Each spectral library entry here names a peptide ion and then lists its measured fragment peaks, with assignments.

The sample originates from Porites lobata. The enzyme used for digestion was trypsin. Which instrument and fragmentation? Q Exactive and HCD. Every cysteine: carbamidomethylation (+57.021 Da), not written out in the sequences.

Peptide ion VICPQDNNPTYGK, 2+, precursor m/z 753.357
104.0534		2.81
110.0718		6.60
112.0509		10.44
116.0167		5.31
116.0710		5.21
120.0810		11.12
129.1024		25.20 "y1-H2O"
130.0863		8.22 "y1-NH3"
133.0432		100.00 "C(cam) immonium"
136.0617		5.18
136.0758		14.90 "Y immonium"
138.0551		4.63
147.1128		20.69 "y1"
148.0605		7.53
152.0567		5.30
159.0765		2.82
169.0973		5.33
175.1189		14.99
178.0532		18.82
185.1649		76.56 "a2"
186.0763		4.51
186.1239		8.15 "y2-H2O"
187.1079		6.12 "y2-NH3"
193.0974		4.70
197.0921		5.14
199.0714		4.35
204.0866		6.93
204.1343		29.57 "y2"
210.0254		40.55
211.0093		14.40
212.1029		6.67 "internal-NP"
213.0871		7.88
213.1597		62.11 "b2"
214.1187		32.45
215.1390		7.84
217.0818		6.30
226.1185		8.18 "internal-PQ"
230.1862		4.66
242.1499		2.79
244.1656		6.52
249.1235		5.47
251.0678		17.60
262.1397		2.69
263.1389		6.90
274.1222		5.93 "internal-IC"
275.1713		2.68
279.1009		57.13
288.2035		4.50
307.1438		13.22
313.1868		8.17
314.0727		11.87
314.1343		2.77
341.1459		6.02 "internal-PQD"
344.2003		6.03
354.1331		7.10
356.1631		4.56
367.1981		16.86 "y3"
372.6796		8.00
373.1900		25.88 "b3"
379.2090		9.03
386.1492		5.10 "internal-CPQ"
457.1977		5.24
468.2453		4.17 "y4"
490.1496		2.85
491.2557		12.51
501.1765		2.89 "internal-CPQD"
503.2025		6.74
558.7510		5.44 "y10-NH3²⁺"
565.2977		25.20 "y5"
567.2643		33.94 "y10²⁺"
569.2308		6.12 "internal-PQDNN"
615.7962		4.68
629.2540		2.78
630.2591		5.73
638.2754		10.08 "y11-H2O²⁺"
639.2640		7.80
641.2884		2.69
647.2803		43.26 "y11²⁺"
672.3386		17.00
679.3416		5.36 "y6"
725.4656		4.79
736.2677		8.51
736.3691		6.38
744.3524		24.91 "p-H2O²⁺"
755.3981		9.38
793.3830		8.53 "y7"
831.3835		18.84
885.3572		7.07
903.4408		5.44
904.4424		11.47
908.4134		11.10 "y8"
930.4537		15.59
982.5567		17.55
1019.4428		2.71 "y9-NH3"
1020.4352		4.52
1036.4658		5.97 "y9"
1116.5000		4.65 "y10-NH3"
1133.5220		70.26 "y10"
1293.5571		11.19 "y11"
1294.5406		7.48
Reliability: 0.99

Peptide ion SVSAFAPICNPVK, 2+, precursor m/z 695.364
101.0714		9.67
102.0553		6.85
104.0533		4.39
120.0810		54.64 "F immonium"
129.1024		17.10 "y1-H2O"
130.0864		7.35 "y1-NH3"
131.0816		6.29 "internal-SA-CO"
134.9934		7.32
136.0757		26.17
141.1022		4.22
143.1179		13.40
147.1128		16.26 "y1"
159.0764		11.32 "internal-SA"
159.0916		6.38
159.1128		63.67 "a2"
167.0816		14.67
169.0970		7.28 "b2-H2O"
169.1335		6.45 "internal-PV-CO"
171.1127		9.53
173.1285		8.12
175.1188		7.57
178.0534		8.00
183.1491		7.65 "internal-PI-CO"
185.0921		9.78
185.1648		16.41
187.1077		41.55 "b2"
187.1441		9.96
191.1176		4.69 "internal-AF-CO"
197.1282		7.24 "internal-PV"
199.1805		8.12
200.1028		4.83
201.1234		12.50
210.0253		43.58
211.1443		9.73 "internal-PI"
212.0212		12.21
213.1597		13.51
215.1390		8.08
217.0821		4.40
219.1128		8.37 "internal-AF"
227.1752		7.17
228.1343		6.64
229.1181		6.54
235.1079		4.38
240.1340		5.08 "internal-VSA-H2O"
242.1499		4.06
243.1343		5.51
244.1656		6.77
251.0678		13.50
256.1290		27.15 "b3-H2O"
258.1452		5.47 "internal-VSA"
261.1235		8.25
274.1394		14.48 "b3"
280.1652		14.88
288.1343		9.58 "internal-SAF-H2O"
288.2029		4.09
292.1289		6.71
293.1138		4.57
297.0990		4.40
299.1710		4.73
300.9552		7.48
302.1350		4.29
306.1447		28.86 "internal-SAF"
307.1394		4.28
309.1554		7.29
325.1502		13.18
325.1866		4.76
327.1659		33.72 "b4-H2O"
331.0447		5.39
343.2341		13.55 "y3"
345.1766		7.57 "b4"
359.1714		4.93
366.1693		12.23
371.1743		6.08 "internal-PIC"
375.1661		6.77
377.1817		8.53 "internal-SAFA"
378.1286		5.39
397.2446		27.47
414.2256		15.56 "y7²⁺"
418.0764		7.65
428.1933		5.91
438.2343		5.99
446.2031		4.92
451.2294		4.29
457.2760		6.80 "y4"
474.2350		9.30 "b5-H2O"
485.2180		7.60 "internal-PICN"
517.2413		4.37
545.2709		4.08 "b6-H2O"
555.3244		6.46
568.3449		6.84
617.3077		8.20 "y5"
677.4019		5.12
827.4441		100.00 "y7"
880.4572		6.15
898.4810		40.67 "y8"
934.3098		12.63
1045.5513		22.78 "y9"
1116.5889		6.40 "y10"
1177.5671		5.08
1203.6162		11.84 "y11"
Reliability: 0.99

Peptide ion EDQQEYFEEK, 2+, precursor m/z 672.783
93.8186		2.99
97.3936		10.39
101.0713		98.14 "Q immonium"
102.0553		26.34 "a1"
110.0715		3.11
120.0809		22.62 "F immonium"
129.0659		33.84
129.1023		36.60 "y1-H2O"
130.0862		30.47 "y1-NH3"
133.0608		7.46
136.0756		24.63 "Y immonium"
146.0922		9.68
147.0762		10.14
147.1127		59.23 "y1"
155.0815		7.19
167.0193		7.44
181.0606		27.42
183.1124		2.98
199.0713		33.42
201.1233		4.41
209.0556		13.38
212.1026		3.63
217.0818		16.78 "a2"
226.0819		11.41
227.0660		90.04 "b2-H2O"
239.1141		3.45
240.0976		67.09 "internal-QE-H2O"
240.1339		16.02
241.0818		9.08 "internal-EE-H2O"
244.0928		51.51 "internal-DQ"
245.0768		13.43 "b2"
249.1230		4.08 "internal-FE-CO"
257.1240		15.23 "internal-QQ"
258.1082		25.56 "internal-QE"
258.1447		62.45 "y2-H2O"
259.0920		12.45 "internal-EE"
260.1964		9.84
262.1029		2.99
276.1408		3.72
276.1552		80.76 "y2"
277.1179		28.83 "internal-FE"
283.1439		9.63 "internal-YF-CO"
293.1131		4.44 "internal-EY"
310.1024		3.26
311.1384		10.61 "internal-YF"
327.1308		13.28
337.1143		22.67
338.0975		7.76
352.1137		33.28
354.1401		6.98
355.1244		93.99 "b3-H2O"
369.1405		38.23
369.1766		8.78
372.1511		27.20 "internal-DQQ"
373.1355		13.13 "b3"
387.1870		71.04 "y3-H2O"
390.1609		7.92
404.1456		3.01
405.1978		43.29 "y3"
406.1608		17.04 "internal-FEE"
413.2387		3.88
421.1714		4.00 "internal-QEY"
422.1727		4.50 "internal-EYF-H2O"
438.1614		4.15
440.1816		12.92 "internal-EYF"
446.2608		3.16
448.1456		9.99
465.1710		3.29
466.1557		16.24
469.1703		10.57
477.7135		11.25 "y7-H2O²⁺"
483.1828		36.43 "b4-H2O"
484.1646		2.96 "b4-NH3"
501.1932		7.96 "b4"
516.2459		3.92
524.2250		3.65
532.2024		8.17
533.2293		10.22
534.2543		8.99 "y4-H2O"
541.7428		41.55 "y8-H2O²⁺"
551.2120		3.70
552.2659		97.17 "y4"
560.1609		3.88
569.2215		7.50 "internal-EYFE"
577.1871		3.27
591.2336		4.34
595.1976		15.80
612.2258		29.98 "b5-H2O"
679.2702		3.26
697.3196		4.14 "y5-H2O"
715.3295		100.00 "y5"
807.3282		3.35
826.3608		27.17 "y6-H2O"
844.3723		78.56 "y6"
954.4178		10.00 "y7-H2O"
955.4028		39.89 "y7-NH3"
972.4299		37.87 "y7"
988.4911		3.72
1066.4374		3.84
1083.4563		13.59 "y8-NH3"
Reliability: 0.99

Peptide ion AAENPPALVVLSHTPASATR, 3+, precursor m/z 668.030
141.0658		5.71
143.0815		25.93 "b2"
147.1125		3.95
159.0913		2.78
169.0970		5.64 "internal-PA"
171.1126		3.33
173.0921		6.27 "internal-AT"
175.1190		5.39 "y1"
176.0198		4.06
181.0606		3.70
184.1080		2.80 "internal-NP-CO"
185.1642		2.60
187.1075		4.31
194.0304		3.77
195.0764		4.47
198.0874		2.94
199.1803		3.18
201.0869		5.29 "internal-AE"
207.1379		11.85
209.0552		2.61
210.0252		16.30
212.0408		17.20
212.1027		3.92 "internal-NP"
215.1387		4.74
216.0978		4.73 "internal-EN-CO"
226.0820		16.74 "internal-EN-H2O"
227.0661		3.38
227.1751		2.67
228.1339		4.80
244.0926		17.16 "internal-EN"
244.1655		11.41
251.0675		5.15
251.1022		5.47
256.1289		3.92 "internal-PAS"
258.1446		3.92
266.1494		5.04 "internal-PPA"
268.1654		5.04
270.1802		2.72
272.1237		12.27 "b3"
279.1334		4.90
282.1806		6.11 "internal-PAL"
291.1662		2.96
313.0799		5.31
313.1204		2.89
315.1292		4.66 "internal-AEN"
341.0755		7.00
341.1457		6.82 "internal-ENP"
353.2542		2.71
357.2132		2.77
358.1738		2.93 "a4"
369.1400		2.58 "b4-NH3"
379.2339		7.31 "internal-PPAL"
381.2492		6.15 "internal-PALV"
386.1670		6.95 "b4"
403.1986		3.94
432.2570		3.62
457.7768		4.08
468.2349		2.96
478.3022		9.99 "internal-PPALV"
480.3168		3.47 "internal-PALVV"
507.2905		3.01
508.2993		6.53
508.8020		6.68
533.6390		16.74
539.6420		19.93
566.3035		4.90
566.6405		6.09
570.3135		3.73 "y11²⁺"
577.3700		7.82 "internal-PPALVV"
602.3250		30.66 "y6"
619.8467		4.57 "y12²⁺"
645.3163		3.00
650.2224		6.16
676.3884		5.35 "y13²⁺"
690.4541		4.58
703.3726		12.26 "y7"
711.9069		2.79 "y14²⁺"
712.4079		5.43
746.3665		3.74
751.4269		5.45 "y15-H2O²⁺"
760.4323		30.08 "y15²⁺"
777.4873		3.34
793.3857		3.41
799.9523		8.61 "y16-H2O²⁺"
808.9590		100.00 "y16²⁺"
840.4312		11.90 "y8"
857.4706		2.65 "y17-NH3²⁺"
865.9795		6.93 "y17²⁺"
866.4818		9.03 "y17²⁺ iso1"
927.4633		16.65 "y9"
935.4614		12.38
935.9832		2.98
996.4623		3.91
1040.5468		15.30 "y10"
1049.5032		2.87
1061.5483		4.51
1139.6165		13.77 "y11"
1238.6846		6.54 "y12"
1351.7692		2.90 "y13"
1519.8607		3.86 "y15"
Reliability: 0.99

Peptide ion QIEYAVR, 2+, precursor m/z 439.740
65.0565		5.75
69.0707		2.08
70.0658		27.69
72.0815		49.68 "V immonium"
74.0609		4.58
75.0559		2.03
83.0609		8.91
84.0450		22.33 "E-H2O immonium"
84.0813		9.78
86.0970		100.00 "L/I immonium"
97.3939		8.58
101.0713		15.91 "a1"
102.0554		43.38 "E immonium"
104.0532		33.57
110.0715		6.29
116.0708		7.29
117.1027		4.96
120.0810		17.55
129.0659		19.82
129.1024		12.81
130.0501		23.38
130.0862		6.19
133.0430		2.78
133.0608		2.37
136.0757		40.11 "Y immonium"
143.1178		3.38 "internal-AV-CO"
146.0635		5.57
147.0763		33.79
147.1127		15.20
148.0600		1.87
156.0766		2.54
157.1336		3.10
158.0924		6.03 "y1-NH3"
159.0764		1.96
169.0968		2.07
169.1336		2.86
170.0447		10.99
171.0763		2.66
171.1122		1.92 "internal-AV"
171.1491		5.76
173.1286		10.44
174.0582		2.03
175.0900		5.94
175.1189		47.02 "y1"
183.1128		2.40
185.1650		3.22
187.0715		17.26
187.1439		17.86
189.1237		5.81
189.1467		3.18
196.1444		50.63
197.1283		61.52
199.1444		2.03
201.1232		9.21
203.0847		2.79
204.0977		17.97
210.0251		2.77
212.1029		15.59
214.1547		22.19 "a2"
215.1392		5.32
224.1397		11.33 "b2-H2O"
225.1232		14.33 "b2-NH3"
229.1545		6.08
230.1128		2.24
242.1498		8.70 "b2"
247.1074		7.60
248.1605		2.96
249.1595		6.30
251.0680		2.54
257.1607		3.01 "y2-NH3"
258.1441		2.02
260.1069		3.35
265.1176		1.83 "internal-EY-CO"
274.1871		14.64 "y2"
277.1560		2.19
281.1239		2.28
289.1418		2.19
293.1136		1.83 "internal-EY"
301.1505		2.04
303.2031		2.31
307.1764		2.87
308.1602		12.38
309.1185		2.56
325.1869		26.07
328.1974		2.69 "y3-NH3"
341.2176		2.97
345.2244		30.05 "y3"
353.1823		3.30 "b3-H2O"
354.1662		2.14 "b3-NH3"
430.7348		60.64 "p-H2O²⁺"
508.2871		32.81 "y4"
563.2813		3.14
577.2755		6.46
587.2808		2.77 "b5-H2O"
593.2661		2.93
619.3186		7.87 "y5-H2O"
637.3307		41.89 "y5"
665.3367		8.81
678.3102		2.34
750.4106		1.80 "y6"
Reliability: 0.99